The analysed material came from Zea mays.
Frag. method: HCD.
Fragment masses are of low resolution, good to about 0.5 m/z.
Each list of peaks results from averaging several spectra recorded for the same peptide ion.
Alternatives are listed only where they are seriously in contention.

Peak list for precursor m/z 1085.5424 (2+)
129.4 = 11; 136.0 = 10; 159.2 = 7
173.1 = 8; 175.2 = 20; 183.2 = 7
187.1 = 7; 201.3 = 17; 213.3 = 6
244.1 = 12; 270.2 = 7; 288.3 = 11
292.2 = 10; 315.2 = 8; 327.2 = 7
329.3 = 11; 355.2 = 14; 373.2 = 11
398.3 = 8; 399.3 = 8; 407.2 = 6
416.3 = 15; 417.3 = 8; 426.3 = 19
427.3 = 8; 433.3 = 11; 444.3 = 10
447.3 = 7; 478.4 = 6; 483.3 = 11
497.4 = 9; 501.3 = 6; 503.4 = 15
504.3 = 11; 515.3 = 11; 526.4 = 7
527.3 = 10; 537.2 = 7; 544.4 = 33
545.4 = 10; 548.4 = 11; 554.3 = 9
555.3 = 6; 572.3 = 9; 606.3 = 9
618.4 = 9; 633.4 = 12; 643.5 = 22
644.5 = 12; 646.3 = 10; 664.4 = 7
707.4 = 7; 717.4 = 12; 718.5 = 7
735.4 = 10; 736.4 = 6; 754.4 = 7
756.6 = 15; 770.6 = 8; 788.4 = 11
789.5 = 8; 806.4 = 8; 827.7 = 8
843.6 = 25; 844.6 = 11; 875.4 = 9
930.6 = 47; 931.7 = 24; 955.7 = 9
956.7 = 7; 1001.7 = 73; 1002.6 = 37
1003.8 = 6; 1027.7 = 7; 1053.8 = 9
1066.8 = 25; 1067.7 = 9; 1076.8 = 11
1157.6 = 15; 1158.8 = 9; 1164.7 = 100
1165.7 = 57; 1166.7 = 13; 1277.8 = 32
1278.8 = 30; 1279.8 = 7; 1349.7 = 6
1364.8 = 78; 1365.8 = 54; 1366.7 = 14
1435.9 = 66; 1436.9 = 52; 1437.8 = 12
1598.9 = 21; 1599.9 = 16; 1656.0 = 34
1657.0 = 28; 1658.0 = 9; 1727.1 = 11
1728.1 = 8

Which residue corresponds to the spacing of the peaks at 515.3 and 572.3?
The difference is 57.0, which corresponds to glycine (G), residue mass 57.0.

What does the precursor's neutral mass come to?
2169.070 Da, i.e. (m/z − 1.00728) × 2.

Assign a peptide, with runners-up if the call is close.
#1 AEGADAGYASLYASSLVQQLR 0.99

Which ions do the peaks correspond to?
173.1 -> a2; 175.2 -> y1; 183.2 -> b2-H2O; 201.3 -> b2; 270.2 -> y2-H2O; 288.3 -> y2; 329.3 -> b4; 398.3 -> y3-H2O; 399.3 -> y3-NH3; 416.3 -> y3 or a5; 426.3 -> b5-H2O; 444.3 -> b5; 497.4 -> b6-H2O; 515.3 -> b6; 526.4 -> y4-H2O; 527.3 -> y4-NH3; 544.4 -> y4; 545.4 -> y4 M+1; 554.3 -> b7-H2O; 572.3 -> b7; 643.5 -> y5; 644.5 -> y5 M+1; 707.4 -> a8; 717.4 -> b8-H2O; 735.4 -> b8; 756.6 -> y6; 788.4 -> b9-H2O; 806.4 -> b9; 843.6 -> y7; 844.6 -> y7 M+1; 875.4 -> b10-H2O; 930.6 -> y8; 931.7 -> y8 M+1; 1001.7 -> y9; 1002.6 -> y9 M+1; 1076.8 -> prec-H2O 2+; 1164.7 -> y10; 1165.7 -> y10 M+1; 1277.8 -> y11; 1278.8 -> y11 M+1; 1364.8 -> y12; 1365.8 -> y12 M+1; 1435.9 -> y13; 1436.9 -> y13 M+1; 1598.9 -> y14; 1599.9 -> y14 M+1; 1656.0 -> y15; 1657.0 -> y15 M+1; 1727.1 -> y16; 1728.1 -> y16 M+1